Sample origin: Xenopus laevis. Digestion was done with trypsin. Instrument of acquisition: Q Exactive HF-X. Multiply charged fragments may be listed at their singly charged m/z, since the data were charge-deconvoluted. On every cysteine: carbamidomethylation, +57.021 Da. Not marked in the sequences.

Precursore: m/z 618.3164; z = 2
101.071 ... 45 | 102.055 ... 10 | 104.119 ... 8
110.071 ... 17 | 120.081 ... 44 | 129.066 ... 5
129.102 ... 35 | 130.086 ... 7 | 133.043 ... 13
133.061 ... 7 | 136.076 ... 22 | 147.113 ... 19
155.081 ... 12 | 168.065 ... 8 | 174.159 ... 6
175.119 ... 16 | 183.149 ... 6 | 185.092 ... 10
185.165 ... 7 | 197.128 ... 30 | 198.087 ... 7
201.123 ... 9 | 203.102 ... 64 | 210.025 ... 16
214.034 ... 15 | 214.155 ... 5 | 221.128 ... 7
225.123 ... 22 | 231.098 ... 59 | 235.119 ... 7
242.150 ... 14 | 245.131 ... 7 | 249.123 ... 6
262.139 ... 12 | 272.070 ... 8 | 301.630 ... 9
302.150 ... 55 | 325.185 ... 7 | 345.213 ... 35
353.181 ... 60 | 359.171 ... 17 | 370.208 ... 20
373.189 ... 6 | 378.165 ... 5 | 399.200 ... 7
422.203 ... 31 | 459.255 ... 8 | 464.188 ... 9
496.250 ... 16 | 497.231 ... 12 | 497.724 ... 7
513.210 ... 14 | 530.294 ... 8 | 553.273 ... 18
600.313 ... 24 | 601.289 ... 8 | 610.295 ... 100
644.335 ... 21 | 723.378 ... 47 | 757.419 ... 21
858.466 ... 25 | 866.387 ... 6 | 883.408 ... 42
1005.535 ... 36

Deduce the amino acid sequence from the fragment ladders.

With a charge of 2+, the precursor at m/z 618.3164 amounts to 1234.618 Da as a neutral molecule.

Here is the y series, read from the C-terminus and starting from water plus a proton (19.018):
y1 147.113: +128.095 = K
y3 345.213: +198.100 = a gap that may be P + T (this step gives no order)
y4 459.255: +114.042 = N
y5 530.294: +71.039 = A
y6 644.335: +114.041 = N
y7 757.419: +113.084 = L/I
y8 858.466: +101.047 = T
y9 1005.535: +147.069 = F
Subtracting the last y ion from MH+: 230.09 = a gap that may be E + T, or M + V (this step gives no order)

b ladder, read from the N-terminal end, beginning with a proton (1.007):
b2 231.098: +230.091 = a gap that may be E + T, or M + V (this step gives no order)
b3 378.165: +147.067 = F

These steps get as far as (230.091 Da)FTLNAN(198.100 Da)K, leaving the gaps open. Each L may be isoleucine.

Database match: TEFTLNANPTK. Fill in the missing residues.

The gap of 230.091 is TE, calculated 230.090.
The gap of 198.100 is PT, calculated 198.100.
Whole peptide: calculated 1234.619 Da, measured 1234.618.

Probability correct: 0.99
Explained peaks: 147.113 y1+, 345.213 y3+, 459.255 y4+, 530.294 y5+, 644.335 y6+, 757.419 y7+, 858.466 y8+, 1005.535 y9+, 231.098 b2+, 378.165 b3+, 129.102 y1-H2O+, 130.086 y1-NH3+, 370.208 y7-H2O++, 203.102 a2+, 102.055 imm. E, 120.081 imm. F